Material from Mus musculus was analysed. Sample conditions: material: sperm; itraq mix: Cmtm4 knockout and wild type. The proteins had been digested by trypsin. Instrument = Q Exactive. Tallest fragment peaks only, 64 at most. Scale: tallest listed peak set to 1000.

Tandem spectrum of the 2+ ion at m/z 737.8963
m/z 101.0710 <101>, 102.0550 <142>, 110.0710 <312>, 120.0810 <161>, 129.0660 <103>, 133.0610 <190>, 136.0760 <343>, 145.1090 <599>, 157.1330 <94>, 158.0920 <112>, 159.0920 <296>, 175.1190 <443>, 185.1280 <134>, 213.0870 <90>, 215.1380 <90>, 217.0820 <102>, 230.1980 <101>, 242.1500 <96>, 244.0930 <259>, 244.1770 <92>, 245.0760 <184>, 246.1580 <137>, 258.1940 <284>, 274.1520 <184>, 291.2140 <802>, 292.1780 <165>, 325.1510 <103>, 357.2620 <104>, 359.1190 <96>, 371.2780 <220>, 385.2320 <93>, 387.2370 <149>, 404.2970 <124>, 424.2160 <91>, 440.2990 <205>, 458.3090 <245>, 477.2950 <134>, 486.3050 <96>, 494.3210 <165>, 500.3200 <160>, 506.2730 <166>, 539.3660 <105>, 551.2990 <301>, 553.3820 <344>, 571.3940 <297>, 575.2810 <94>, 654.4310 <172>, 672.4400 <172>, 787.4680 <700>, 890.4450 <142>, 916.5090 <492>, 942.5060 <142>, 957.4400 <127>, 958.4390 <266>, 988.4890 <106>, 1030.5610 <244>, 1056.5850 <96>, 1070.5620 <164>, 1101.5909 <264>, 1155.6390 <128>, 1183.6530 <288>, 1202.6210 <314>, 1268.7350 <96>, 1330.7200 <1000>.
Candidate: (+144.10)-LISLTDENALAGN, 0.99
Elemental formula: C60[13C]3H107N16[15N]O23; Explained intensity: 37%; Bond coverage: 10 of 12; Species: Mus musculus; Precursor neutral mass: 1473.778 Da; Order not fixed by the main ion series: L10-G12
Matched peaks:
immonium E: 102.0550
y1: 133.0610
intact tag: 145.1090
a1: 230.1980
LAG internal: 242.1500
y3-NH3: 244.0930
b1: 258.1940
DEN internal: 359.1190
b2: 371.2780
b3-H2O: 440.2990
b3: 458.3090
b4-H2O: 553.3820
b4: 571.3940
b5-H2O: 654.4310
b5: 672.4400
b6: 787.4680
b7: 916.5090
b8: 1030.5610
b9: 1101.5909